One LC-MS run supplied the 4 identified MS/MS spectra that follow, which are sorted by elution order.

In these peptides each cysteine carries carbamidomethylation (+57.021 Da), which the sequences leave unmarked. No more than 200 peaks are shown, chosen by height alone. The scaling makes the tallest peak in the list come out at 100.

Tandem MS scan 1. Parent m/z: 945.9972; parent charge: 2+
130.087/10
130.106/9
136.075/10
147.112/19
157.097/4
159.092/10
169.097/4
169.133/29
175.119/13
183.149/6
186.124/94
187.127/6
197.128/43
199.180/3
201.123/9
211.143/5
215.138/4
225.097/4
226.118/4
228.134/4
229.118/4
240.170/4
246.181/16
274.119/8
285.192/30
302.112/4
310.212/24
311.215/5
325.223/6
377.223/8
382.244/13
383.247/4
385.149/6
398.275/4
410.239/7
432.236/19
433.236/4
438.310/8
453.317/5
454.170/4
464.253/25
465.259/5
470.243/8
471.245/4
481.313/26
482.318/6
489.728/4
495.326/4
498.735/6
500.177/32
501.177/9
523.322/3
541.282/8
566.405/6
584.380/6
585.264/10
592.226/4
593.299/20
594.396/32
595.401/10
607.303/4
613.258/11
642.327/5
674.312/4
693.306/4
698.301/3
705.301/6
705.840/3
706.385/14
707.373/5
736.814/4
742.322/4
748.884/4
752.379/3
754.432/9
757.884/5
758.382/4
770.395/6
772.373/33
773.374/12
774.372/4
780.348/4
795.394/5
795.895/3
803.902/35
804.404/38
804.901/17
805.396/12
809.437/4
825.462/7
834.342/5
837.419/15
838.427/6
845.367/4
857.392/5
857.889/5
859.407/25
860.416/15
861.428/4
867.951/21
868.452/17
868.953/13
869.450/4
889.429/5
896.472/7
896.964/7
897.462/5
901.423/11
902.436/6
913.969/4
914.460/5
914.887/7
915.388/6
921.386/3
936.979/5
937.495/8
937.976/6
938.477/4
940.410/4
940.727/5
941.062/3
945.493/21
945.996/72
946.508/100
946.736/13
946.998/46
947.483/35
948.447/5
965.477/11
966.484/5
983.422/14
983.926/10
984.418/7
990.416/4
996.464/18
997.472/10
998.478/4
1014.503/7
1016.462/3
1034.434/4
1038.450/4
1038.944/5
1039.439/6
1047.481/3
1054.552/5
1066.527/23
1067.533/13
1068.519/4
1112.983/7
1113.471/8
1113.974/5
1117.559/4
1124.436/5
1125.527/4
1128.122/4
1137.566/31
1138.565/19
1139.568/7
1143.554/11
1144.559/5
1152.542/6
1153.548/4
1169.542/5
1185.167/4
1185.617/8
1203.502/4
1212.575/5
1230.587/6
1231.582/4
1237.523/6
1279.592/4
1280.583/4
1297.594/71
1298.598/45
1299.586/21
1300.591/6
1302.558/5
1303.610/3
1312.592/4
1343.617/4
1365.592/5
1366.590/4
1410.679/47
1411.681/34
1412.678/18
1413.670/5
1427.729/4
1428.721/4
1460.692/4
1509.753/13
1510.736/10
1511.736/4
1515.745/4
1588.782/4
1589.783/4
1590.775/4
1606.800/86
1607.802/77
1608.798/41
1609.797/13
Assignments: 186.12 -> int GK | 1606.80 -> y14 | 1607.80 -> y14 M+1 | 946.00 -> precursor^2 | 1297.59 -> y11 | 1410.68 -> y12 | 1298.60 -> y11 M+1 | 197.13 -> int PV | 1608.80 -> y14 M+2 | 804.40 -> y14^2 M+1 | 803.90 -> y14^2 | 1411.68 -> y12 M+1 | 594.40 -> b6 | 1137.57 -> y10 | 285.19 -> b3 | 169.13 -> int PV-CO | 481.31 -> b5 | 464.25 -> y4 | 310.21 -> int PVI | 1066.53 -> y9 | 867.95 -> y15^2 | 593.30 -> y5 | 147.11 -> y1 | 1138.57 -> y10 M+1 | 1412.68 -> y12 M+2 | 868.45 -> y15^2 M+1 | 804.90 -> y14^2 M+2 | 246.18 -> y2 | 837.42 -> y7 | 706.39 -> y6 | 1067.53 -> y9 M+1 | 382.24 -> b4 | 1509.75 -> y13 | 1609.80 -> y14 M+3 | 868.95 -> y15^2 M+2 | 805.40 -> y14^2 M+3 | 965.48 -> y8 | 595.40 -> b6 M+1 | 130.09 -> y1-NH3 | 754.43 -> b7 | 541.28 -> int PVICA | 274.12 -> int IC | 1185.62 -> b11 | 438.31 -> int KPVI | 470.24 -> int PVIC | 377.22 -> y3 | 1139.57 -> y10 M+2 | 825.46 -> b8 | 325.22 -> int KPV | 187.13 -> int GK M+1 | 838.43 -> y7 M+1 | 482.32 -> b5 M+1 | 566.41 -> a6 | 465.26 -> y4 M+1 | 966.48 -> y8 M+1 | 1413.67 -> y12 M+3 | 757.88 -> b14^2 | 642.33 -> int PVICAT | 795.39 -> y14-NH3^2 | 948.45 -> y8-NH3 | 311.22 -> int PVI M+1 | 453.32 -> a5 | 1428.72 -> b13 M+1 | 1279.59 -> y11-H2O | 471.25 -> int PVIC M+1 | 1427.73 -> b13 | 869.45 -> y15^2 M+3 | 1588.78 -> y14-H2O | 758.38 -> b14^2 M+1 | 1590.78 -> y14-H2O M+2 | 1589.78 -> y14-H2O M+1 | 748.88 -> b14-H2O^2 | 157.10 -> b2 | 383.25 -> b4 M+1 | 705.84 -> y12^2 | 795.90 -> y14-NH3^2 M+1
Assignment: VGKPVICATQMLESMVK - confident

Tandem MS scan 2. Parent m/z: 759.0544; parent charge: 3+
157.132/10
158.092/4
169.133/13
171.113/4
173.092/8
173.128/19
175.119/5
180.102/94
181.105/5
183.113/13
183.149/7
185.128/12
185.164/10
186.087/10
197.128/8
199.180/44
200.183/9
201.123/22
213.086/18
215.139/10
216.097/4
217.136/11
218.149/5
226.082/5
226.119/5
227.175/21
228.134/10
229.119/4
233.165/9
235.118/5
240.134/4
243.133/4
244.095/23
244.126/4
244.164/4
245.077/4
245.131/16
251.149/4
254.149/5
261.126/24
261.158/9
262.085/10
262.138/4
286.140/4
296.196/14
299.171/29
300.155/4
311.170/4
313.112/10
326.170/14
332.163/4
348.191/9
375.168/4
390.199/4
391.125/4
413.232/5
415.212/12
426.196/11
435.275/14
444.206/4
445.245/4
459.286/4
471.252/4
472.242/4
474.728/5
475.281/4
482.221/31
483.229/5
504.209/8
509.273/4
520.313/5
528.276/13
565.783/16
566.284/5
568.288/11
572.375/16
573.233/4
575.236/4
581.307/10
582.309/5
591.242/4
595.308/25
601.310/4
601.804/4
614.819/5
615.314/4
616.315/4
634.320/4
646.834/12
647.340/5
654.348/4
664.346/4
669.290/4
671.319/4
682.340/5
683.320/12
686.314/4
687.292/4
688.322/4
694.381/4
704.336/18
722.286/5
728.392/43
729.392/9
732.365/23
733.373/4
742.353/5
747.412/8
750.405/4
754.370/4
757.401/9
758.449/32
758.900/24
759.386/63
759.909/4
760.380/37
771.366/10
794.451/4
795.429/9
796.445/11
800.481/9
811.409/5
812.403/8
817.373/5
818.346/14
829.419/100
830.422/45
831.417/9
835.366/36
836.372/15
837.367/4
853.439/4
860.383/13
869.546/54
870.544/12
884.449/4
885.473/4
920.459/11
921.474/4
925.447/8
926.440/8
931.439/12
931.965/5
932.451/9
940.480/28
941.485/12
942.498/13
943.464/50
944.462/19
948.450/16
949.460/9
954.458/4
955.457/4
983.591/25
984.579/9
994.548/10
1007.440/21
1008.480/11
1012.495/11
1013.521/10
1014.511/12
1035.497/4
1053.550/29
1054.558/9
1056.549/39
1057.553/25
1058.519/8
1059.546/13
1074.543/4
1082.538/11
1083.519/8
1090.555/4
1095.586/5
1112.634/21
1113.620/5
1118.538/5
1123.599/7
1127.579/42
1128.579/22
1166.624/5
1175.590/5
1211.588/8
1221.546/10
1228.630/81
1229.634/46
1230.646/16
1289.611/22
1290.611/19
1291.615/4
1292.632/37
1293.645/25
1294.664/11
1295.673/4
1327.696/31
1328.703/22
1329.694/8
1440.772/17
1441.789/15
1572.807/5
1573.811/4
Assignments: 829.42 -> y7 | 1228.63 -> y11 | 943.46 -> y8 | 1229.63 -> y11 M+1 | 830.42 -> y7 M+1 | 1127.58 -> y10 | 1056.55 -> y9 | 835.37 -> b7 | 482.22 -> y4 | 1327.70 -> y12 | 299.17 -> int ALN | 595.31 -> y5 | 1057.55 -> y9 M+1 | 261.13 -> b2 | 732.37 -> y6 | 1328.70 -> y12 M+1 | 1128.58 -> y10 M+1 | 944.46 -> y8 M+1 | 1440.77 -> y13 | 948.45 -> b8 | 1230.65 -> y11 M+2 | 836.37 -> b7 M+1 | 818.35 -> b7-NH3 | 415.21 -> y7^2 | 568.29 -> int PHIGY | 920.46 -> a8 | 771.37 -> b7-CH4SO | 949.46 -> b8 M+1 | 197.13 -> b2-CH4SO | 925.45 -> y8-H2O | 504.21 -> b4 | 614.82 -> y11^2 | 811.41 -> y7-H2O | 483.23 -> y4 M+1 | 686.31 -> b6-H2O | 733.37 -> y6 M+1 | 262.14 -> y2 | 884.45 -> b8-CH4SO | 375.17 -> b3 | 573.23 -> b5-H2O | 444.21 -> int NESL | 664.35 -> y12^2 | 687.29 -> b6-NH3 | 445.25 -> int SLML | 391.13 -> int M(ox)NE | 837.37 -> b7 M+2 | 591.24 -> b5 | 244.13 -> y2-H2O | 332.16 -> int SLM | 311.17 -> b3-CH4SO
Assignment: IM(ox)NESLMLVTALNPHIGYDK - confident

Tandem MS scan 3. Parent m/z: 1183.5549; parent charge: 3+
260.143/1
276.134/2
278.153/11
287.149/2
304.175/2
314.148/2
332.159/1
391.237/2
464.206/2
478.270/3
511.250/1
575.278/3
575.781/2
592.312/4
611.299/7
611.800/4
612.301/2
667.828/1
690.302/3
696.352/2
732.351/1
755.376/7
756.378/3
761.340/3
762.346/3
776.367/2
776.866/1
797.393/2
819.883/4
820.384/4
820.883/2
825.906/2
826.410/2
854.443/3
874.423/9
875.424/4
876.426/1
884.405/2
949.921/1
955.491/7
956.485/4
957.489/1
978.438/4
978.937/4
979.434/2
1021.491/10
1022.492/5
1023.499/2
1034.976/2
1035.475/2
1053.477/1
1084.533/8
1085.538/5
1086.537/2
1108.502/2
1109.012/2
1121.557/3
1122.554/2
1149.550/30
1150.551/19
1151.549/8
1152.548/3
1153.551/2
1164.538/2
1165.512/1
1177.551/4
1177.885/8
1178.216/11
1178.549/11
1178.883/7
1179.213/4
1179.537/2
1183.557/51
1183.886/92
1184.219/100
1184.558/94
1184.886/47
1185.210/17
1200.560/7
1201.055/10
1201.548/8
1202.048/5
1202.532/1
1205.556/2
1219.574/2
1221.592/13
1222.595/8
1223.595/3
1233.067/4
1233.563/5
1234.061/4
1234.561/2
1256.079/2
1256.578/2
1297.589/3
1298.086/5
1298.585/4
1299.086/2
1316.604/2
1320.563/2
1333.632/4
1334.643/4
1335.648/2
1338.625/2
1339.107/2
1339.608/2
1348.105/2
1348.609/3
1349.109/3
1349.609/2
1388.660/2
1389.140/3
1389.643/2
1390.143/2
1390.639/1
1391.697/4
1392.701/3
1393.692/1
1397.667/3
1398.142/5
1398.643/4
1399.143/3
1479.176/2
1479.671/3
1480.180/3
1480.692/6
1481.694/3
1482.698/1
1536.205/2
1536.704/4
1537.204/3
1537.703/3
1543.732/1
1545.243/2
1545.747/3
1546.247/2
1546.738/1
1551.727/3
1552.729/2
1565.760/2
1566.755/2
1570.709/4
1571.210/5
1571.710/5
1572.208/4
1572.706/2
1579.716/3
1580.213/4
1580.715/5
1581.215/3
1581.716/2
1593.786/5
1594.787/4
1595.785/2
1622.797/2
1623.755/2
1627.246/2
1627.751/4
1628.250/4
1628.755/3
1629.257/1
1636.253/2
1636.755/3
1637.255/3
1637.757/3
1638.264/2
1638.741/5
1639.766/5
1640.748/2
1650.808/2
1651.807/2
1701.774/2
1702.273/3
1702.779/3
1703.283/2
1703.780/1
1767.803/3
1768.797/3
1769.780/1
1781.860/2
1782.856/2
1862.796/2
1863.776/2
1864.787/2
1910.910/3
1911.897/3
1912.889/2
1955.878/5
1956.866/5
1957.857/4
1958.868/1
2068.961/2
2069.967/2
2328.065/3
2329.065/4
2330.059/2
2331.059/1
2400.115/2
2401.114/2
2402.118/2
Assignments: 1184.22 -> precursor^3 M+2 | 1184.56 -> precursor^3 M+3 | 1183.89 -> precursor^3 M+1 | 1183.56 -> precursor^3 | 1149.55 -> b9 | 1150.55 -> b9 M+1 | 1221.59 -> y10 | 1178.55 -> precursor-H2O^3 M+3 | 278.15 -> y2 | 1178.22 -> precursor-H2O^3 M+2 | 1201.06 -> y21^2 M+1 | 1021.49 -> b8 | 874.42 -> b7 | 1084.53 -> y9 | 1177.89 -> precursor-H2O^3 M+1 | 1151.55 -> b9 M+2 | 1222.60 -> y10 M+1 | 1201.55 -> y21^2 M+2 | 955.49 -> y8 | 755.38 -> y6 | 1200.56 -> y21^2 | 611.30 -> y10^2 | 1480.69 -> b25^2 M+3 | 1955.88 -> y17 | 1571.71 -> b27-H2O^2 M+2 | 1571.21 -> b27-H2O^2 M+1 | 1298.09 -> b22^2 M+1 | 1956.87 -> y17 M+1 | 1233.56 -> b21^2 M+1 | 1022.49 -> b8 M+1 | 1593.79 -> b13 | 1085.54 -> y9 M+1 | 1580.72 -> b27^2 M+2 | 1202.05 -> y21^2 M+3 | 1391.70 -> y12 | 1580.21 -> b27^2 M+1 | 1594.79 -> b13 M+1 | 875.42 -> b7 M+1 | 819.88 -> y14^2 | 1627.75 -> b28-H2O^2 M+1 | 1298.59 -> b22^2 M+2 | 611.80 -> y10^2 M+1 | 592.31 -> y5 | 1177.55 -> precursor-H2O^3 | 1234.06 -> b21^2 M+2 | 1572.21 -> b27-H2O^2 M+3 | 1536.70 -> b26^2 M+1 | 1233.07 -> b21^2 | 978.44 -> y17^2 | 1570.71 -> b27-H2O^2 | 2329.07 -> b20 M+1 | 1334.64 -> b11 M+1 | 978.94 -> y17^2 M+1 | 1333.63 -> b11 | 1628.25 -> b28-H2O^2 M+2 | 820.38 -> y14^2 M+1 | 1957.86 -> y17 M+2 | 1479.67 -> b25^2 M+1 | 1636.76 -> b28^2 M+1 | 761.34 -> b6 | 1223.60 -> y10 M+2 | 1702.78 -> b29^2 M+2 | 478.27 -> y4 | 1581.22 -> b27^2 M+3 | 690.30 -> b5 | 1297.59 -> b22^2 | 575.28 -> b9^2 | 1767.80 -> y15 | 762.35 -> b6 M+1 | 1537.20 -> b26^2 M+2 | 1121.56 -> a9 | 1392.70 -> y12 M+1 | 1579.72 -> b27^2 | 1348.61 -> b23^2 M+1 | 1480.18 -> b25^2 M+2 | 1637.26 -> b28^2 M+2 | 854.44 -> y7 | 1349.11 -> b23^2 M+2 | 1628.76 -> b28-H2O^2 M+3 | 1637.76 -> b28^2 M+3 | 1551.73 -> y13 | 1768.80 -> y15 M+1 | 1389.14 -> b24-NH3^2 | 2328.07 -> b20 | 1152.55 -> b9 M+3 | 756.38 -> y6 M+1 | 1702.27 -> b29^2 M+1 | 1537.70 -> b26^2 M+3 | 2330.06 -> b20 M+2 | 1389.64 -> b24-NH3^2 M+1 | 1552.73 -> y13 M+1 | 1299.09 -> b22^2 M+3 | 1703.28 -> b29^2 M+3 | 979.43 -> y17^2 M+2 | 1109.01 -> y19^2 M+1 | 1023.50 -> b8 M+2 | 1256.58 -> y22-NH3^2 M+1 | 1595.79 -> b13 M+2 | 1034.98 -> y18^2 | 1234.56 -> b21^2 M+3 | 1536.21 -> b26^2 | 391.24 -> y3 | 1339.11 -> b23-H2O^2 | 1339.61 -> b23-H2O^2 M+1 | 1651.81 -> b14 M+1 | 304.18 -> b2 | 1108.50 -> y19^2 | 1650.81 -> b14 | 1335.65 -> b11 M+2 | 1627.25 -> b28-H2O^2 | 2401.11 -> y21 M+1 | 1035.48 -> y18^2 M+1 | 276.13 -> int FQ | 1348.11 -> b23^2 | 825.91 -> b14^2 | 826.41 -> b14^2 M+1 | 1349.61 -> b23^2 M+3 | 464.21 -> b3 | 1390.14 -> b24-NH3^2 M+2 | 1636.25 -> b28^2 | 1479.18 -> b25^2 | 1086.54 -> y9 M+2 | 884.41 -> y15^2 | 776.37 -> y13^2 | 2400.12 -> y21 | 2068.96 -> y18 | 820.88 -> y14^2 M+2 | 1781.86 -> b15 | 696.35 -> y12^2 | 2069.97 -> y18 M+1 | 1316.60 -> b11-NH3 | 1164.54 -> b20^2 | 612.30 -> y10^2 M+2 | 314.15 -> int PSF-H2O | 1782.86 -> b15 M+1 | 1122.55 -> a9 M+1 | 797.39 -> b13^2 | 1701.77 -> b29^2 | 2402.12 -> y21 M+2 | 287.15 -> b2-NH3 | 1256.08 -> y22-NH3^2 | 575.78 -> b9^2 M+1 | 332.16 -> int PSF | 876.43 -> b7 M+2 | 511.25 -> b8^2 | 1958.87 -> y17 M+3 | 2331.06 -> b20 M+3 | 776.87 -> y13^2 M+1 | 1390.64 -> b24-NH3^2 M+3 | 949.92 -> y16^2 | 260.14 -> y2-H2O
Assignment: FRCPEALFQPSFLGMESCGIHETVYNSIMK - confident

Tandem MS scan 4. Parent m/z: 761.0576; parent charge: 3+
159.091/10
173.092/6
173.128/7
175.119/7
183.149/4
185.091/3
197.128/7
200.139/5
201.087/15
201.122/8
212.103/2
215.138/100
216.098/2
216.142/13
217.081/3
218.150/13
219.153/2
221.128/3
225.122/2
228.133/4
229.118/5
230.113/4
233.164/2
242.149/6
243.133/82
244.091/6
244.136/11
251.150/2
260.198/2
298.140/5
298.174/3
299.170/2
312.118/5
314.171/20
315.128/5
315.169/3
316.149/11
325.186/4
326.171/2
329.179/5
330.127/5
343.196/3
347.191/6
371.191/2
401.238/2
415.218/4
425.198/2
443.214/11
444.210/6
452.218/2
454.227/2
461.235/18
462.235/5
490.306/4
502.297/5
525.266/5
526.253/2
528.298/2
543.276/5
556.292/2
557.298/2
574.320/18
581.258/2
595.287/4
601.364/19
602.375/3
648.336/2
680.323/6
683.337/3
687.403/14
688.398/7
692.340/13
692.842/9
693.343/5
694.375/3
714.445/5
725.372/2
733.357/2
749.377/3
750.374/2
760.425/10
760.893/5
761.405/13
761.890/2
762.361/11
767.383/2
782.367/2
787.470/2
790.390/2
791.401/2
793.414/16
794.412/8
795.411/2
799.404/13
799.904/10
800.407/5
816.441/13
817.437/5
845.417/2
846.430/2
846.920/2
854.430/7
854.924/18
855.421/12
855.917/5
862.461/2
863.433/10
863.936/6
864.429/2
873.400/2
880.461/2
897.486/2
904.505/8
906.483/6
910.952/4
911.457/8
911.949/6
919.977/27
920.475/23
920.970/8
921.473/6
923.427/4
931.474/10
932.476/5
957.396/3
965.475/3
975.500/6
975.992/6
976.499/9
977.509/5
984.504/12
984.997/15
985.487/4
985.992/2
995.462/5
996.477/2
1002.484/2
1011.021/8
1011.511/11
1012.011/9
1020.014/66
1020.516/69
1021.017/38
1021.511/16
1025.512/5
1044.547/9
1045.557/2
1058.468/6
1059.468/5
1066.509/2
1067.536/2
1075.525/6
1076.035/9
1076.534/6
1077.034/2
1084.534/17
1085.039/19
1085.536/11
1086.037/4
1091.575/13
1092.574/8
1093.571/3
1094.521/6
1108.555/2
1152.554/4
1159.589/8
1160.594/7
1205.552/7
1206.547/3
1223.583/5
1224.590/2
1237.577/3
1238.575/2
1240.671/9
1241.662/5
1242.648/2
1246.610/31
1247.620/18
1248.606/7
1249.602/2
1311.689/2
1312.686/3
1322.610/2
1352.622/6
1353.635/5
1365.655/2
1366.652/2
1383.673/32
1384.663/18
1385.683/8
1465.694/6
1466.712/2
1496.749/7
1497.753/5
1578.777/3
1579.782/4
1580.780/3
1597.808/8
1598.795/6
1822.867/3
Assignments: 215.14 -> a2 | 243.13 -> b2 | 1020.52 -> y18^2 M+1 | 1020.01 -> y18^2 | 1021.02 -> y18^2 M+2 | 1383.67 -> y12 | 1246.61 -> y11 | 919.98 -> y16^2 | 920.48 -> y16^2 M+1 | 314.17 -> b3 | 1085.04 -> y19^2 M+1 | 1247.62 -> y11 M+1 | 574.32 -> y5 | 854.92 -> y15-NH3^2 | 461.24 -> y4 | 1084.53 -> y19^2 | 1021.51 -> y18^2 M+3 | 201.09 -> int EA | 985.00 -> y17^2 M+1 | 687.40 -> y6 | 218.15 -> y2 | 816.44 -> y7 | 799.40 -> y14^2 | 692.34 -> y12^2 | 216.14 -> a2 M+1 | 984.50 -> y17^2 | 855.42 -> y15-NH3^2 M+1 | 316.15 -> int SDL | 244.14 -> b2 M+1 | 1085.54 -> y19^2 M+2 | 443.21 -> b4 | 931.47 -> y8 | 799.90 -> y14^2 M+1 | 863.43 -> y15^2 | 692.84 -> y12^2 M+1 | 1044.55 -> y9 | 1076.04 -> y19-H2O^2 M+1 | 1011.02 -> y18-H2O^2 | 911.46 -> y16-NH3^2 | 920.97 -> y16^2 M+2 | 201.12 -> y2-NH3 | 1159.59 -> y10 | 1597.81 -> y14 | 1496.75 -> y13 | 1160.59 -> y10 M+1 | 854.43 -> b15^2 | 1076.53 -> y19-H2O^2 M+2 | 975.50 -> y17-H2O^2 | 1075.53 -> y19-H2O^2 | 863.94 -> y15^2 M+1 | 444.21 -> y4-NH3 | 173.09 -> int EA-CO | 1465.69 -> b13 | 242.15 -> int LQ | 347.19 -> y3 | 244.09 -> int NE | 921.47 -> y16^2 M+3 | 330.13 -> int EAE | 329.18 -> y3-H2O | 800.41 -> y14^2 M+2 | 462.24 -> y4 M+1 | 312.12 -> int EAE-H2O | 855.92 -> y15-NH3^2 M+2 | 693.34 -> y12^2 M+2 | 817.44 -> y7 M+1 | 229.12 -> int DL | 932.48 -> y8 M+1 | 200.14 -> y2-H2O | 315.13 -> int NEA | 1497.75 -> y13 M+1 | 298.14 -> int SDL-H2O | 228.13 -> int LN | 415.22 -> a4 | 1579.78 -> y14-H2O | 910.95 -> b16^2 | 230.11 -> int QT | 1086.04 -> y19^2 M+3 | 325.19 -> int LQT-H2O | 683.34 -> y12-H2O^2 | 1580.78 -> y14-H2O M+1 | 343.20 -> int LQT | 557.30 -> y5-NH3 | 1045.56 -> y9 M+1 | 1365.66 -> y12-H2O | 767.38 -> b7-H2O | 251.15 -> int LH | 790.39 -> y14-H2O^2 | 219.15 -> y2 M+1 | 733.36 -> b13^2 | 425.20 -> b4-H2O | 556.29 -> b5 | 1077.03 -> y19-H2O^2 M+3 | 1366.65 -> y12-H2O M+1 | 216.10 -> int NE-CO | 371.19 -> int ELQ | 880.46 -> b8-H2O | 528.30 -> a5 | 212.10 -> int QT-H2O | 225.12 -> b2-H2O | 845.42 -> b15-H2O^2
Assignment: LEAELQTLHSDLDELLNEAK - confident

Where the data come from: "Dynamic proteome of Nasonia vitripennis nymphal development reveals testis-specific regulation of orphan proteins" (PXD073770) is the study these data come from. The sample material stems from Nasonia vitripennis. The sample was digested using trypsin. The instrument was Q Exactive HF.